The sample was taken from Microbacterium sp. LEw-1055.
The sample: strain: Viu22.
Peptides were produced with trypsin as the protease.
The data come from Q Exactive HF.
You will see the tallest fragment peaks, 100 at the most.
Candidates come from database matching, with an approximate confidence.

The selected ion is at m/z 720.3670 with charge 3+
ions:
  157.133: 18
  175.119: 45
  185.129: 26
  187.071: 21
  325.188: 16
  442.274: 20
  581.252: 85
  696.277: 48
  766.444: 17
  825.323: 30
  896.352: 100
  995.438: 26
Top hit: LAGLSPVGAIGEVVAEDGSMMR
Confidence: 0.90
PTMs: none
Theoretical neutral mass: 2158.0762 Da
Precursor mass error: +1.4 ppm
Intensity explained: 100%
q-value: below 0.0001
Peaks accounted for:
  896.35 y8
  581.25 y5
  696.28 y6
  175.12 y1
  825.32 y7
  995.44 y9
  185.13 b2
  187.07 internal-GE
  442.27 b5
  157.13 a2
  766.44 b9
  325.19 internal-PVGA